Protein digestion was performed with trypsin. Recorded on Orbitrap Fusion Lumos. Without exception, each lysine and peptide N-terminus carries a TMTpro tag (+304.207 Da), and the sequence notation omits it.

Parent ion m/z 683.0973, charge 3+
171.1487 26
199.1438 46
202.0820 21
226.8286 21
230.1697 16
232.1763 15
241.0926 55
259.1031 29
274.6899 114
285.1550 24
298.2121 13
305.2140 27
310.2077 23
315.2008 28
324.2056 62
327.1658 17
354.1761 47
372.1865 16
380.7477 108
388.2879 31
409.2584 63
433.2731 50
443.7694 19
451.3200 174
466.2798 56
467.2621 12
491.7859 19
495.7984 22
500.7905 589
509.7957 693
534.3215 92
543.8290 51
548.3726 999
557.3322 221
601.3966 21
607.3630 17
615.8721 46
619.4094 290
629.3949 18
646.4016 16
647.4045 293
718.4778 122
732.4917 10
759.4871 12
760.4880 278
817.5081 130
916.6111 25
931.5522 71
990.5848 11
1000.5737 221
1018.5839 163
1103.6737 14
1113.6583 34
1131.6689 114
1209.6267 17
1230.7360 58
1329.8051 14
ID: QTLLGNSLVVVAPK - 99%
PTMs: only the fixed ones | Molecular formula: C81[13C]14H165N19[15N]4O25 | Calculated monoisotopic mass: 2046.2698 Da | Explained intensity: 62% | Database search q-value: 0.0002 | Measured neutral mass: 2046.270 Da | Order taken from the database: none
Peak labels: y2 548.3726, b3 647.4045, y3 619.4094, b4 760.4880, b7-18 1000.5737, y1 451.3200, b7 1018.5839, b5 817.5081, y4 718.4778, y2^2 274.6899, b8 1131.6689, b2 534.3215, b6 931.5522, b9 1230.7360, int(GNS-18) 241.0926, b1 433.2731, int(VV) 199.1438, b8-18 1113.6583, int(GNS) 259.1031, intact tag 305.2140, int(VV-28) 171.1487, y6 916.6111, int(LGN) 285.1550, y3^2 310.2077, int(NS) 202.0820, y3-18 601.3966, b3-18 629.3949, int(LGNS) 372.1865, b10 1329.8051, a8 1103.6737, int(VVV) 298.2121, a7 990.5848, a4 732.4917